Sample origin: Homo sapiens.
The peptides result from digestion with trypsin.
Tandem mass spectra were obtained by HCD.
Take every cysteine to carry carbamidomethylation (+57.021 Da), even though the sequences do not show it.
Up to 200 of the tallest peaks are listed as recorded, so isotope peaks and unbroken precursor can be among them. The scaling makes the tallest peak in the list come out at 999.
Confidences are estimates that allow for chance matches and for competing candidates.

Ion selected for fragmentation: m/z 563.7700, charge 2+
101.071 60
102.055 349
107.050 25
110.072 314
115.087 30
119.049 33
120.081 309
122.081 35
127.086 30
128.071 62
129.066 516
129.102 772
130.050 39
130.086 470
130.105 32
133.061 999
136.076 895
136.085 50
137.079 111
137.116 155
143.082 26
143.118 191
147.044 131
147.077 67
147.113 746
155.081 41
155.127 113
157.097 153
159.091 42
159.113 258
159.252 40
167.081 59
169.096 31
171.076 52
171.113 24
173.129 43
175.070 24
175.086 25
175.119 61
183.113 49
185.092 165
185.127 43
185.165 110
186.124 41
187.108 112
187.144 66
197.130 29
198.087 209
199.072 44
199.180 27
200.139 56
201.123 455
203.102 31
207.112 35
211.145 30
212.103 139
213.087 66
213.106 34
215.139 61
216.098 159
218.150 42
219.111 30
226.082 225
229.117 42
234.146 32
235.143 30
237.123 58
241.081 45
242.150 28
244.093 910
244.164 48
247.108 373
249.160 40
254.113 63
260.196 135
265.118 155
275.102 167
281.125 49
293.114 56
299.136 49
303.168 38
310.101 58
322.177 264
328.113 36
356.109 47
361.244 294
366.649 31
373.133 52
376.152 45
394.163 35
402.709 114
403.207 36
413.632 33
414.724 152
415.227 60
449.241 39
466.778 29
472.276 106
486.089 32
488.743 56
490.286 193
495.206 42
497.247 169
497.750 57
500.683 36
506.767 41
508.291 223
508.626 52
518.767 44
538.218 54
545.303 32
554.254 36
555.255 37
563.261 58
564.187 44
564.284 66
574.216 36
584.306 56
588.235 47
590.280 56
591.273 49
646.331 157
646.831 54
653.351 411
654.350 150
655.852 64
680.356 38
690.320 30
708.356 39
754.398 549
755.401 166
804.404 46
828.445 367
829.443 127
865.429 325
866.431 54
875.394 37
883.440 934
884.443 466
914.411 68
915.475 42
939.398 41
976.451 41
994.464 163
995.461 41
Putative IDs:
  N[Deamidated]QETYETLK (65%)
  NQ[Deamidated]ETYETLK (35%)
Source protein: High affinity immunoglobulin epsilon receptor subunit gamma (FCER1G, P30273); Residues: 72-80; Observed mass: 1125.525 Da
Fragment annotation (best match): imm Q (101.071), imm E (102.055), y1-H2O (129.102), y1-NH3 (130.086), y1-H2O 13C (130.105), imm Y (136.076), imm Y 13C (137.079), y1 (147.113), internal TL-CO (187.144), internal TL-H2O (197.130), internal TL (215.139), a2 (216.098), b2-H2O (226.082), internal TY-CO (237.123), b2 (244.093), internal TY-H2O (247.108), y2 (260.196), internal TY (265.118), internal YE-H2O (275.102), internal YE (293.114), b3-NH3 (356.109), y3 (361.244), b3 (373.133), internal ETY-H2O (376.152), internal ETY (394.163), y4-H2O (472.276), y4 (490.286), internal TYET (495.206), y8-H2O(2+) (497.247), y8-H2O(2+) 13C (497.750), precursor-NH3(2+) (555.255), y5 (653.351), y5 13C (654.350), y6 (754.398), y6 13C (755.401), y7-H2O (865.429), y7-H2O 13C (866.431), y7 (883.440), y7 13C (884.443), y8-NH3 (994.464), y8-NH3 13C (995.461)